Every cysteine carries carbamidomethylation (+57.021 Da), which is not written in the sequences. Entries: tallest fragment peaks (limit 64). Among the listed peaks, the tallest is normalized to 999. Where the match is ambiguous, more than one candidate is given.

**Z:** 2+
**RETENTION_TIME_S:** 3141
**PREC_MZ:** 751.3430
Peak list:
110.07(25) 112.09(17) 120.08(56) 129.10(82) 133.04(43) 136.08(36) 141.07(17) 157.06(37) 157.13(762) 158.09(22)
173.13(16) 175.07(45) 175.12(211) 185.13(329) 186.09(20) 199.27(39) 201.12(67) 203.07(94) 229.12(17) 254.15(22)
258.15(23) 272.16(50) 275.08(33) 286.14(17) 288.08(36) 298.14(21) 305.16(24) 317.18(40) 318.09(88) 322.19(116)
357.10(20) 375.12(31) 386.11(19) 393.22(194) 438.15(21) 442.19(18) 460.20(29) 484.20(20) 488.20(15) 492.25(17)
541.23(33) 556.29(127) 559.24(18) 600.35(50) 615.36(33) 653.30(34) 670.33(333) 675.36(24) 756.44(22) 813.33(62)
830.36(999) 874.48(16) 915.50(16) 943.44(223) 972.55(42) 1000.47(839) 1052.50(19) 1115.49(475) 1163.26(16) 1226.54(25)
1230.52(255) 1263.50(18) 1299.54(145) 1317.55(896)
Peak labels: 175.12 [y1 +R], 322.19 [y2 +F], 393.22 [y3 +A], 556.29 [y4 +Y], 670.33 [y5 +N], 830.36 [y6 +C], 943.44 [y7 +L], 1000.47 [y8 +G], 1115.49 [y9 +D], 1230.52 [y10 +D], 1317.55 [y11 +S], 185.13 [b2 +AL], 272.16 [b3 +S], 559.24 [b6 +DDG], 158.09 [y1-NH3], 305.16 [y2-NH3], 653.30 [y5-NH3], 813.33 [y6-NH3], 1299.54 [y11-H2O], 254.15 [b3-H2O], 484.20 [b5-H2O], 541.23 [b6-H2O], 157.13 [a2], 173.13 [int. LS-CO], 175.07 [int. SD-CO], 201.12 [int. LS], 203.07 [int. SD], 275.08 [int. CN], 286.14 [int. DGL], 288.08 [int. DDG], 318.09 [int. SDD], 375.12 [int. SDDG], 438.15 [int. CNY], 112.09 [imm R-NH3], 120.08 [imm F], 133.04 [imm C(cam)], 136.08 [imm Y]
Candidate: ALSDDGLCNYAFR (99%)
Elemental formula: C64H96N18O22S
Precursor mass error: +3.1 ppm
Matched intensity: 90%
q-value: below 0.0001
Measured neutral mass: 1500.671 Da
Order not fixed by the main ion series: A1-L2

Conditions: Organism(s): Schistosoma mansoni. The peptides come from proteins digested with trypsin.